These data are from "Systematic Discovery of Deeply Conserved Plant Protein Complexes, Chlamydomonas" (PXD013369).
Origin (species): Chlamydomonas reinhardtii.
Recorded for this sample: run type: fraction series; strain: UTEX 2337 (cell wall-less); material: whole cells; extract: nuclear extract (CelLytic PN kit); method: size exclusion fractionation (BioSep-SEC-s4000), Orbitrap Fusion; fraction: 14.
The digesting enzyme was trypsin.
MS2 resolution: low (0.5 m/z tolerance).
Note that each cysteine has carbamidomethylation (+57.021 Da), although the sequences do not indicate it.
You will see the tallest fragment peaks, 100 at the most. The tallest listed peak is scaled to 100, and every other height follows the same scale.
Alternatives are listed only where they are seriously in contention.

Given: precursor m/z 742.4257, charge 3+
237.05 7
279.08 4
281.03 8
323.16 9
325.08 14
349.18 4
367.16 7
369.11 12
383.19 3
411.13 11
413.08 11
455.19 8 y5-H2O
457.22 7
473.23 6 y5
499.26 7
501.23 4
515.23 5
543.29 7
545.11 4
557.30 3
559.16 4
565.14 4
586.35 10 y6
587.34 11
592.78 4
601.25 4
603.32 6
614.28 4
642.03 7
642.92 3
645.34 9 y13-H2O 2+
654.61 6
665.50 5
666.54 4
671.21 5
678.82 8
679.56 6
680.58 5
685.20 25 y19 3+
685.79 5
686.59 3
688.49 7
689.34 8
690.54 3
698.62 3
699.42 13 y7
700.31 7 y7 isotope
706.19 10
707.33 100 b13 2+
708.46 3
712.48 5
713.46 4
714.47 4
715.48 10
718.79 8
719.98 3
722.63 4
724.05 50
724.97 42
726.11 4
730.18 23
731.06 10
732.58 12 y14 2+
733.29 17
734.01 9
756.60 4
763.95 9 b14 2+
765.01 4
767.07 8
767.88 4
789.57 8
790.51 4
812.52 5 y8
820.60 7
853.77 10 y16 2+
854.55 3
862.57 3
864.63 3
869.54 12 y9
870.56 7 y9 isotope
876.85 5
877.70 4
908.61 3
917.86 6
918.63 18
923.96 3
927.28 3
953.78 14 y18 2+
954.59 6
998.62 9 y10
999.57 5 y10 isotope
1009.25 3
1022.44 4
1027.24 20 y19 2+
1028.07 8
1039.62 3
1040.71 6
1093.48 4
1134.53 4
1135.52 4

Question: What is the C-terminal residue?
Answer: Lysine, K.

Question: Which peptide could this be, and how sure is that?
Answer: TAFAEQNRPLVEGLILVAGVK (confidence 99%)

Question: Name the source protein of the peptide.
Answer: Uncharacterized protein (CHLRE_12g546600v5, A8IYA1), residues 118 to 138; it is shared, with other genes numbering 1.

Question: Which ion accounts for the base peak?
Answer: The ion at m/z 707.33 is b13 2+, corresponding to the first 13 residues (TAFAEQNRPLVEG), charge 2+.